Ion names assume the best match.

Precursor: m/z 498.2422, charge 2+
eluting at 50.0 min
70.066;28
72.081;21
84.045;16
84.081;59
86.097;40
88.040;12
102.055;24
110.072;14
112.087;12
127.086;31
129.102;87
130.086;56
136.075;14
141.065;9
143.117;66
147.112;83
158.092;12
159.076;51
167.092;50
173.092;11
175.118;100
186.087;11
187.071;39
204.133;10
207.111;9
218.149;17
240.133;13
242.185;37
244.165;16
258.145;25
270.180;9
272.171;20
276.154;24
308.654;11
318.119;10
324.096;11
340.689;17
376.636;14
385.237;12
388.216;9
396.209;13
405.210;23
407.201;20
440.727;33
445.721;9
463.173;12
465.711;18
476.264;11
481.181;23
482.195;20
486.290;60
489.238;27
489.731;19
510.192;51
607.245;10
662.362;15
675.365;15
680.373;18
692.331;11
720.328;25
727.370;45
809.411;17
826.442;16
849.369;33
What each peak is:
- imm P, 70.066
- imm E-H2O, 84.045
- imm K-NH3, 84.081
- imm L/I, 86.097
- a1, 88.040
- imm E, 102.055
- imm H, 110.072
- y1-H2O, 129.102
- y1-NH3, 130.086
- y1, 147.112
- a2, 159.076
- b2, 187.071
- y2-H2O, 258.145
- y2, 276.154
- y5++, 340.689
- y6-H2O++, 396.209
- y6++, 405.210
- y7++, 440.727
- a4, 482.195
- y4, 486.290
- precursor-H2O++, 489.238
- precursor-NH3++, 489.731
- b4, 510.192
- b5, 607.245
- y5-H2O, 662.362
- y5, 680.373
- a6, 692.331
- b6, 720.328
- y6, 809.411
- b7, 849.369
Best candidate: DAEH[Carbamidomethyl]PIEK 0.90
PTMs: carbamidomethylation on H4
Mass error: -2.1 ppm
Explained intensity: 57%
Bonds covered: 7 of 7
Residues whose order the peaks leave open: none

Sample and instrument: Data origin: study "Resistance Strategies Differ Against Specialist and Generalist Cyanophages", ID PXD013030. Digest: trypsin. Setup: Q Exactive, HCD.